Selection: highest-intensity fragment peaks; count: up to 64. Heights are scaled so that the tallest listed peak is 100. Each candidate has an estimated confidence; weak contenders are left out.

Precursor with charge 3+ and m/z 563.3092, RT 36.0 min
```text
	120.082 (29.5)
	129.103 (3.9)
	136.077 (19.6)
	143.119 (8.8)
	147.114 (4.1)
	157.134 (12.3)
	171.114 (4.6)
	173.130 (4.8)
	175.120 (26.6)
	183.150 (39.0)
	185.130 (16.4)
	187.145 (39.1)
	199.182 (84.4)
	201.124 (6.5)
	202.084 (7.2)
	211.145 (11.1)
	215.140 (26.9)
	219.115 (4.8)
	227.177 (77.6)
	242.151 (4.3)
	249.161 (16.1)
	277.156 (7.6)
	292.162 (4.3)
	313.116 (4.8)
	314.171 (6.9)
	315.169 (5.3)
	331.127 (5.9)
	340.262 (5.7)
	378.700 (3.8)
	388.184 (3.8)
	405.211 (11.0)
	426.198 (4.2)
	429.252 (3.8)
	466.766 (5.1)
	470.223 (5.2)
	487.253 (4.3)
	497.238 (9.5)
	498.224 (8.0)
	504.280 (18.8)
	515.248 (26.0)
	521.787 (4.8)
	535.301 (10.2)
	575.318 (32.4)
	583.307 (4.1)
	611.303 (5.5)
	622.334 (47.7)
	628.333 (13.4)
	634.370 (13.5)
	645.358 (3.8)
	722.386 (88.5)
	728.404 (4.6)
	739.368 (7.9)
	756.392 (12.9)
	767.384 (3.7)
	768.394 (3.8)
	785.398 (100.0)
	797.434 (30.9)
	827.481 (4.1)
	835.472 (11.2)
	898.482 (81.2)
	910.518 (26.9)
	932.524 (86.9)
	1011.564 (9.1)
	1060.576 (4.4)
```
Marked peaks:
immonium F	120.082
a(2)+	157.134
y(1)+	175.120
b(2)+	185.130
int. ESN-H2O	313.116
b(3)+	314.171
int. SNI	315.169
int. ESN	331.127
y(3)-NH3+	388.184
y(3)+	405.211
int. PIFA	429.252
y(8)++	466.766
y(4)-NH3+	487.253
b(5)-H2O+	497.238
b(5)-NH3+	498.224
y(4)+	504.280
b(5)+	515.248
y(9)-H2O++	521.787
y(5)+	575.318
b(6)-NH3+	611.303
b(6)+	628.333
y(6)+	722.386
b(7)-NH3+	739.368
b(7)+	756.392
y(7)+	835.472
y(8)+	932.524
y(9)+	1060.576
Leading candidate: LAESNIQPIFAVTER, probability 99%
Modified residues: none
Molecular formula: C75H122N20O24
Calculated monoisotopic mass: 1686.8941 Da
Share of listed intensity explained: 39%
Protein: Integrin beta (ITGB2, A0A5F5PT22)
Residues: 412-426
Species: Equus caballus
Neutral mass: 1686.906 Da
Residues whose order the peaks leave open: L1-A2, S4-N5, T13-E14

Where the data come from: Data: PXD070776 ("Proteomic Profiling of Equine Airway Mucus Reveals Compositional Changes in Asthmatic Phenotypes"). The biological material was derived from Equus caballus. Sample details: material: airway mucus from bronchoalveolar lavage fluid; extract: Alcian Blue precipitated mucus pellet, FASP tryptic digest. For digestion, trypsin was used. Spectra were recorded on Q Exactive HF using HCD fragmentation.